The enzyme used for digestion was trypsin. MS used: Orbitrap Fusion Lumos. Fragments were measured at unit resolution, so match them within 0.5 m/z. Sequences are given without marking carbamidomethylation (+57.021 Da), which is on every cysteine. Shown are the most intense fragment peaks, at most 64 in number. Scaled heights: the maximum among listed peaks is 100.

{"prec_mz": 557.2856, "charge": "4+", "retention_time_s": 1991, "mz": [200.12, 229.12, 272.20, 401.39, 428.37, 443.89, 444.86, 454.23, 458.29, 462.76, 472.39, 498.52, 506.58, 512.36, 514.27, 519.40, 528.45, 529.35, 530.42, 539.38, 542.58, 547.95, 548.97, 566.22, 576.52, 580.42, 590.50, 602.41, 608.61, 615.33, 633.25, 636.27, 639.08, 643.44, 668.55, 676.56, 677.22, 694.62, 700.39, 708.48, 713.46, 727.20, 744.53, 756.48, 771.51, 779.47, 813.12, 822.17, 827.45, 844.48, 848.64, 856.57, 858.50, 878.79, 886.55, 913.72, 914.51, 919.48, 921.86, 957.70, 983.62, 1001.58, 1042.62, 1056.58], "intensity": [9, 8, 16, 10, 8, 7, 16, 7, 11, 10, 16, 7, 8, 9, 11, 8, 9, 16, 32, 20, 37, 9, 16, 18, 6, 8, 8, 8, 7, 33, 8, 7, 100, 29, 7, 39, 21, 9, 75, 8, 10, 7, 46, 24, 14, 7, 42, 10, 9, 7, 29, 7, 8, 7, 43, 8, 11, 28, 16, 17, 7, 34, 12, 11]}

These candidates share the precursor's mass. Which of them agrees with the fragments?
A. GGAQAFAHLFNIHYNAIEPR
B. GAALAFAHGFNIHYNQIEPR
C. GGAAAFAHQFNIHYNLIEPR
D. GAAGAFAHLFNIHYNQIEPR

B
Series b and y, matched ions: 9 for A, 25 for B, 9 for C and 16 for D.

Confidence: 0.99
Fragment ions:
b3	200.12
y2	272.20
y3	401.39
b10++	472.39
y4	514.27
y13+++	542.58
b7	602.41
y15+++	615.33
y16+++	639.08
y17+++	676.56
y18+++	700.39
y12++	744.53
y6	756.48
y13++	813.12
b17++	913.72
y7	919.48
y15++	921.86
y16++	957.70
y8	1056.58